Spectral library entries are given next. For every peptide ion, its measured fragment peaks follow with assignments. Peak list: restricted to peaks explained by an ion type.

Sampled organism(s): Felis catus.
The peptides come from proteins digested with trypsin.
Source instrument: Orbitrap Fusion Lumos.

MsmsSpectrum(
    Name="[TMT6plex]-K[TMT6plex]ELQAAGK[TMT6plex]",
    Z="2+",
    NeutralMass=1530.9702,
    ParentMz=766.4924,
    masses=[230.169, 575.374, 716.468, 433.294, 1028.657, 1099.690, 829.551, 504.330],
    heights=[100, 44, 44, 41, 33, 31, 29, 28],
    ann=["whole tag", "y4", "b2", "y2", "b5", "b6", "b3", "y3"]
)
Estimated probability: 99%

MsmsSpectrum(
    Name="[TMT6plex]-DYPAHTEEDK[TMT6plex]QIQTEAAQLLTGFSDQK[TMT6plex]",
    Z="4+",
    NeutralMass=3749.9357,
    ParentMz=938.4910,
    masses=[376.275, 230.170, 772.387, 910.483, 591.631, 748.709, 1257.625, 1011.521, 943.485, 838.753, 1124.606, 796.064, 110.071, 619.362, 672.011, 1193.594, 427.228],
    heights=[100, 81, 66, 60, 50, 47, 43, 41, 39, 38, 37, 36, 31, 30, 26, 25, 24],
    ann=["y1", "whole tag", "b16+++", "y6", "b11+++", "b15+++", "b18++", "y7", "b12++", "b18+++", "y8", "b17+++", "immonium H", "y3", "b13+++", "b17++", "y5++"]
)
Estimated probability: 99%

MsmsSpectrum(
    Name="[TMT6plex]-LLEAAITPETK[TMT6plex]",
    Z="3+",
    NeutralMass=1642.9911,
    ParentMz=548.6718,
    masses=[727.453, 703.417, 656.416, 477.322, 352.212, 840.536, 606.364, 376.274, 585.379, 230.169, 941.583, 199.107, 804.461, 227.102, 343.207, 588.354, 343.253, 699.458, 402.735, 456.337, 685.407, 215.138, 923.575, 812.541, 328.149],
    heights=[100, 77, 50, 42, 35, 28, 26, 26, 23, 15, 11, 10, 10, 10, 10, 7, 7, 6, 5, 5, 5, 4, 4, 3, 3],
    ann=["b5", "y4", "b4", "y2", "y4++", "b6", "y3", "y1", "b3", "whole tag", "b7", "TP internal", "y5", "PE internal", "y4-H2O++", "y3-H2O", "b1", "a5", "y5++", "b2", "y4-H2O", "IT internal", "b7-H2O", "a6", "TPE internal"]
)
Estimated probability: 99%